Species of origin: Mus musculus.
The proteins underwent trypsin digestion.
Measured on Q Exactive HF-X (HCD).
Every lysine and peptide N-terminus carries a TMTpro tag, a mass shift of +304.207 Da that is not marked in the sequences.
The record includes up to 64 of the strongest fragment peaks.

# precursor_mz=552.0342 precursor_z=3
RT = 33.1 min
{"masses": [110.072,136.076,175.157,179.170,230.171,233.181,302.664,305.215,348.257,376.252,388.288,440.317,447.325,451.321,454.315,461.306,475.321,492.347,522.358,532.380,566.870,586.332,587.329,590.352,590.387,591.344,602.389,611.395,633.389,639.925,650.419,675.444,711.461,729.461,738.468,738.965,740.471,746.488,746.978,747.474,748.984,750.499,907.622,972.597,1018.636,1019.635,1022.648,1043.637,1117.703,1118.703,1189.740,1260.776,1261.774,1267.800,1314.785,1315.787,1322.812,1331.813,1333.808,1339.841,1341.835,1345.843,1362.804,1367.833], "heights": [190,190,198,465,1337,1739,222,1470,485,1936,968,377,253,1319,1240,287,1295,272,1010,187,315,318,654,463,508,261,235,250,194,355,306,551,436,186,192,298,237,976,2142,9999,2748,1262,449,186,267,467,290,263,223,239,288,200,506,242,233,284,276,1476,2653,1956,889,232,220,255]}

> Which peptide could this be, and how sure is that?
AVKPQAK 0.99

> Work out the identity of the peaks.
{"y1": 451.321, "y2": 522.358, "y3": 650.419, "y4": 747.474, "y5++": 590.387, "y6++": 639.925, "b1": 376.252, "b2": 475.321, "b3": 907.622, "b3++": 454.315, "b5++": 566.870, "b6++": 602.389, "y3-NH3": 633.389, "y4-H2O": 729.461, "a1": 348.257, "a2": 447.325, "tag ion": 305.215}

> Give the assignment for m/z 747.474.
At m/z 747.474: y4, corresponding to the last 4 residues (PQAK), charge 1+.